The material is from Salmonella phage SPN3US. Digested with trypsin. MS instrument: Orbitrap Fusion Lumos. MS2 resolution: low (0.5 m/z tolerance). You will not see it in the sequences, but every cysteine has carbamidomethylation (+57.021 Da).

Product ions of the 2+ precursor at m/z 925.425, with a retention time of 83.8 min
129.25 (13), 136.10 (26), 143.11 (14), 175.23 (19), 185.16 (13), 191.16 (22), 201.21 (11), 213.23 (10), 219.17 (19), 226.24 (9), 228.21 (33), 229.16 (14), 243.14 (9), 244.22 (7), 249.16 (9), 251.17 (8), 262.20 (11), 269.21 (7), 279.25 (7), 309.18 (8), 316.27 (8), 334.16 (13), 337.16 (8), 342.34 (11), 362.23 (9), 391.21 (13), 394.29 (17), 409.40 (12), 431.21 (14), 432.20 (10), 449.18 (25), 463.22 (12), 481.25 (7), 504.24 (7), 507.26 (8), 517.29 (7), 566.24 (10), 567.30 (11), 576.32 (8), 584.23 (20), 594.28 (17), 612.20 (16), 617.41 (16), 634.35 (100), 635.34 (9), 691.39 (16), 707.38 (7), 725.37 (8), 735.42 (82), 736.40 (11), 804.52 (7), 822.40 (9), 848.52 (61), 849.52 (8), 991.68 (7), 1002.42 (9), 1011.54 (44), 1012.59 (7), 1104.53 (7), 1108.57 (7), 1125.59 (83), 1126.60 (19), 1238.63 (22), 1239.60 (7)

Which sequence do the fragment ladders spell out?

From precursor m/z 925.425 and charge 2+, the neutral mass comes to 1848.835 Da.

y ions: C-terminus first, starting mass water plus a proton (19.018):
y1 175.23: +156.21 = R
y2 262.20: +86.97 = S
y3 409.40: +147.20 = F
y5 634.35: +224.95 = a gap, perhaps K/Q + P
y6 735.42: +101.07 = T
y7 848.52: +113.10 = L/I
y8 1011.54: +163.02 = Y
y9 1125.59: +114.05 = N
y10 1238.63: +113.04 = L/I
Taking the last y ion from MH+ leaves 611.21 = residues left unassigned

b-ion ladder, read starting at the N-terminus, from a single proton (1.007):
b2 219.17: +218.16 = a gap, perhaps A + F, or A + M(+15.99), or M + S
b3 334.16: +114.99 = D
b4 449.18: +115.02 = D
b5 612.20: +163.02 = Y
b6 725.37: +113.17 = L/I
b8 1002.42: +277.05 = a gap, perhaps N + Y

The steps fix (218.16 Da)DDYLNYLT(224.95 Da)FSR, where a mass stands for residues that they leave open. I and L are not distinguished.

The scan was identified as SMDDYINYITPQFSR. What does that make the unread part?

- SM: calculated 218.073, observed 218.16
- PQ: calculated 225.111, observed 224.95
Calculated mass 1848.835 Da; observed 1848.835 Da.

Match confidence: 0.99
Explained peaks: 136.10 (imm(Y)); 175.23 (y1); 191.16 (a2); 201.21 (b2-18); 219.17 (b2); 262.20 (y2); 316.27 (b3-18); 334.16 (b3); 391.21 (y3-18); 409.40 (y3); 431.21 (b4-18); 449.18 (b4); 584.23 (a5); 594.28 (b5-18); 612.20 (b5); 617.41 (y5-17); 634.35 (y5); 635.34 (y5 isotope); 707.38 (b6-18); 725.37 (b6); 735.42 (y6); 736.40 (y6 isotope); 822.40 (b7-17); 848.52 (y7); 849.52 (y7 isotope); 1002.42 (b8); 1011.54 (y8); 1012.59 (y8 isotope); 1108.57 (y9-17); 1125.59 (y9); 1126.60 (y9 isotope); 1238.63 (y10); 1239.60 (y10 isotope)